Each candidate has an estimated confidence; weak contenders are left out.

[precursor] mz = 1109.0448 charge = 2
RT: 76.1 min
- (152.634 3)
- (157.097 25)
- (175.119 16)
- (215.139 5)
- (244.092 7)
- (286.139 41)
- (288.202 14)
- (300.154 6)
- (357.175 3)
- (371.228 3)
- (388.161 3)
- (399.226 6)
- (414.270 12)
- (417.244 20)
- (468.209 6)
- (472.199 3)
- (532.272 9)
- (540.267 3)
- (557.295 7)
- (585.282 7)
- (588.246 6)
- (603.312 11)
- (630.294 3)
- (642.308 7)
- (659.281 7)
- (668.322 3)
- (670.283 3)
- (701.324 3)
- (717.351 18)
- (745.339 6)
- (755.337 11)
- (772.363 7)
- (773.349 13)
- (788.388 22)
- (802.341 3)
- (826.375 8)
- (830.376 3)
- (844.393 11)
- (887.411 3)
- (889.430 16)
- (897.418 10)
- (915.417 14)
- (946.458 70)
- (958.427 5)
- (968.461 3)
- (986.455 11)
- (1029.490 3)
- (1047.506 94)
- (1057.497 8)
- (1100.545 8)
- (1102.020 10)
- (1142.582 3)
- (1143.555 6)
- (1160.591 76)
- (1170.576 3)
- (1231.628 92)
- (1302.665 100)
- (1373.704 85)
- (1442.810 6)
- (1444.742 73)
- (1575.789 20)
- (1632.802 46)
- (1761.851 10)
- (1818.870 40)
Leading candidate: GVEIGEGMAAAALTGTANADEIR [secure, 99%]
Theoretical neutral mass: 2216.0743 Da; Error: +0.3 ppm; Intensity explained: 91%; Cleavages seen: 21 of 22; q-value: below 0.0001; Protein: Chorismate synthase (aroC, A1BA52); Location: 245-267; Taxon: Paracoccus denitrificans; Order taken from the database: G1-V2
Peaks accounted for:
mz,ion
157.097,b(2)+
175.119,y(1)+
215.139,int. LT
244.092,int. GEG
286.139,b(3)+
288.202,y(2)+
300.154,int. EIG
357.175,int. IGEG
371.228,a(4)+
399.226,b(4)+
417.244,y(3)+
532.272,y(4)+
557.295,a(6)+
585.282,b(6)+
603.312,y(5)+
642.308,b(7)+
717.351,y(6)+
755.337,b(8)-H2O+
773.349,b(8)+
788.388,y(7)+
826.375,b(9)-H2O+
844.393,b(9)+
889.430,y(8)+
897.418,b(10)-H2O+
915.417,b(10)+
946.458,y(9)+
968.461,b(11)-H2O+
986.455,b(11)+
1029.490,y(10)-H2O+
1047.506,y(10)+
1057.497,b(12)+
1142.582,y(11)-H2O+
1143.555,y(11)-NH3+
1160.591,y(11)+
1170.576,b(13)+
1231.628,y(12)+
1302.665,y(13)+
1373.704,y(14)+
1444.742,y(15)+
1575.789,y(16)+
1632.802,y(17)+
1761.851,y(18)+
1818.870,y(19)+

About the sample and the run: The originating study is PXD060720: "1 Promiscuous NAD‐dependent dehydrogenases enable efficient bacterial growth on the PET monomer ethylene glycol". Taxonomy: Paracoccus denitrificans SD1. Conditions of this sample: material: cells. Protease for the digest: trypsin. Run on Orbitrap Exploris 480, fragmented with HCD.